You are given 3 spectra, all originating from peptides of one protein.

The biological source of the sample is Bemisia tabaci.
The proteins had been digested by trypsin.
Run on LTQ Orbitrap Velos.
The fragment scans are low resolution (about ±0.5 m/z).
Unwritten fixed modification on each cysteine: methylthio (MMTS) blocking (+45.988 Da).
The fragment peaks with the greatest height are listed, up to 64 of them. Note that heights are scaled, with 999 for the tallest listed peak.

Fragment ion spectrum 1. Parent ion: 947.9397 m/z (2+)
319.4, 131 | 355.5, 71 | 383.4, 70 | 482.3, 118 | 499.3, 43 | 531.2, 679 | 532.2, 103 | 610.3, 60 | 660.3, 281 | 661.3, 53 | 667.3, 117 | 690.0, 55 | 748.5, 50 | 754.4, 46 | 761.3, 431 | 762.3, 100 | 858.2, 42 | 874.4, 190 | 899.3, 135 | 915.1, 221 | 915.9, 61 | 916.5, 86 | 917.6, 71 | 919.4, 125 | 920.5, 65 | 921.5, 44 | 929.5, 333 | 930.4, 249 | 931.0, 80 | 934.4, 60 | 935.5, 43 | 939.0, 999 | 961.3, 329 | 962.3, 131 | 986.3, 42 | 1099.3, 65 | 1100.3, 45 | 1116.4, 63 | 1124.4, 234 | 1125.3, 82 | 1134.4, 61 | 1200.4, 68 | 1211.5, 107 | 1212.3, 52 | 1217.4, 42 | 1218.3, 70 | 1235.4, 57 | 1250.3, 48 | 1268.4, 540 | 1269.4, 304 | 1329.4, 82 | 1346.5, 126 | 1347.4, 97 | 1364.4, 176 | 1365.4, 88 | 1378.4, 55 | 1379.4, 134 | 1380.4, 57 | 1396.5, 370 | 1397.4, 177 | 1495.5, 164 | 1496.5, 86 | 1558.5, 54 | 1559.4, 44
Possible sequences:
1. QGDVVQGSYSLTEPDGSR (high, 99%)
Assignments: 531.2 is y5, 660.3 is y6, 761.3 is y7, 874.4 is y8, 961.3 is y9, 1124.4 is y10, 1211.5 is y11, 1268.4 is y12, 1396.5 is y13, 1495.5 is y14, 748.5 is y14++, 499.3 is b5, 934.4 is b9, 1134.4 is b11, 1235.4 is b12, 1364.4 is b13, 1250.3 is y12-H2O, 1378.4 is y13-H2O, 1379.4 is y13-NH3, 482.3 is b5-NH3, 610.3 is b6-NH3, 667.3 is b7-NH3, 916.5 is b9-H2O, 1116.4 is b11-H2O, 1217.4 is b12-H2O, 1218.3 is b12-NH3, 1346.5 is b13-H2O, 1558.5 is b15-H2O, 939.0 is precursor-H2O++, 532.2 is y5 M+1, 661.3 is y6 M+1, 762.3 is y7 M+1, 935.5 is b9 M+1, 962.3 is y9 M+1, 1125.3 is y10 M+1, 1212.3 is y11 M+1, 1269.4 is y12 M+1, 1347.4 is b13-H2O M+1, 1365.4 is b13 M+1, 1380.4 is y13-NH3 M+1, 1397.4 is y13 M+1, 1496.5 is y14 M+1, 1559.4 is b15-H2O M+1

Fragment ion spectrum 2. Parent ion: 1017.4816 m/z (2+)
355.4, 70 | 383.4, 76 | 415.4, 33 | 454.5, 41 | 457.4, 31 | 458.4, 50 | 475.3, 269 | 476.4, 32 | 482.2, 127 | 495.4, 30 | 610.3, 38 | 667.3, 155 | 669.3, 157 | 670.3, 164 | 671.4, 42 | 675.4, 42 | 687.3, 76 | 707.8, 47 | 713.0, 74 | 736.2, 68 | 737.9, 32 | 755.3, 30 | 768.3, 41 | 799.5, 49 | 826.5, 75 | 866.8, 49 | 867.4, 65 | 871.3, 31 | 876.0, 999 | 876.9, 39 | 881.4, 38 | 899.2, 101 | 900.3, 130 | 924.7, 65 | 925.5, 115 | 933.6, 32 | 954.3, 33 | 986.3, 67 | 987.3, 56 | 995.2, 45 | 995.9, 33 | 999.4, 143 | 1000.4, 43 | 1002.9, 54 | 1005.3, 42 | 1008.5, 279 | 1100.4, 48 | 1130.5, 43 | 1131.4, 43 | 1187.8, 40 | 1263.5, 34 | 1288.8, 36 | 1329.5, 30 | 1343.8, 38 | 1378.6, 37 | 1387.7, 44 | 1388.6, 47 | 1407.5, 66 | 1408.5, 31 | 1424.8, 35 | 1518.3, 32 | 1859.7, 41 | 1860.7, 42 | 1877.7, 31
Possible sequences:
1. (-17.03)-QGDVVQGSYSLTEPDGSRR (high, 99%)
Assignments: 475.3 is y4, 687.3 is y6, 1424.8 is y13, 713.0 is y13++, 826.5 is y15++, 876.0 is y16++, 933.6 is y17++, 482.2 is b5, 610.3 is b6, 667.3 is b7, 669.3 is y6-H2O, 670.3 is y6-NH3, 799.5 is y7-NH3, 900.3 is b9-NH3, 1329.5 is b13-H2O, 1008.5 is precursor-H2O++, 476.4 is y4 M+1, 671.4 is y6-NH3 M+1

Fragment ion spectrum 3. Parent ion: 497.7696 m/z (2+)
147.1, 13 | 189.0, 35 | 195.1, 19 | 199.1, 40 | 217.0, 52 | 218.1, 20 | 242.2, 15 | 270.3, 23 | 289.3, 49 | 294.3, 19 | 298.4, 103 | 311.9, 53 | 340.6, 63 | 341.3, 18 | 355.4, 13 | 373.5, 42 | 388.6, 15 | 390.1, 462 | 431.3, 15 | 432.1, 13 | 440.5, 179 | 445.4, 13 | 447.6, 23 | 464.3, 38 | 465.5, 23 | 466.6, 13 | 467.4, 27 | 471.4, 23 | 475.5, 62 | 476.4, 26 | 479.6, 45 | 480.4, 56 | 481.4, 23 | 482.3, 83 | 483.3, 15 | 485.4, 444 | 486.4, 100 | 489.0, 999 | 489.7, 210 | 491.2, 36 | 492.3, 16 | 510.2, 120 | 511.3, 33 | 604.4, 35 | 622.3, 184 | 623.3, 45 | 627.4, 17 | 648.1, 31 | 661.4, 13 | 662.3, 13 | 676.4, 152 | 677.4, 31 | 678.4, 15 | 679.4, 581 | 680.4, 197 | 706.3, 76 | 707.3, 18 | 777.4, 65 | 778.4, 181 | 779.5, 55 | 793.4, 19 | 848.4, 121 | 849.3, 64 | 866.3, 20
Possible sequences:
1. DTVGHPVAAK (high, 99%)
Assignments: 147.1 is y1, 218.1 is y2, 485.4 is y5, 622.3 is y6, 679.4 is y7, 778.4 is y8, 390.1 is y8++, 440.5 is y9++, 217.0 is b2, 510.2 is b5, 706.3 is b7, 777.4 is b8, 848.4 is b9, 604.4 is y6-H2O, 199.1 is b2-H2O, 189.0 is a2, 489.0 is precursor-H2O++, 486.4 is y5 M+1, 511.3 is b5 M+1, 623.3 is y6 M+1, 680.4 is y7 M+1, 707.3 is b7 M+1, 779.5 is y8 M+1, 849.3 is b9 M+1

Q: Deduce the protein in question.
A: Cuticle protein (BEMITA_LOCUS4228, A0A9P0F1Y7).

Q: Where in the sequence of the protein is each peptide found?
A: QGDVVQGSYSLTEPDGSR (65-82), QGDVVQGSYSLTEPDGSRR (65-83), DTVGHPVAAK (102-111).

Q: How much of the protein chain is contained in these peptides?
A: Residue count: 29 covered of 175 total (17%).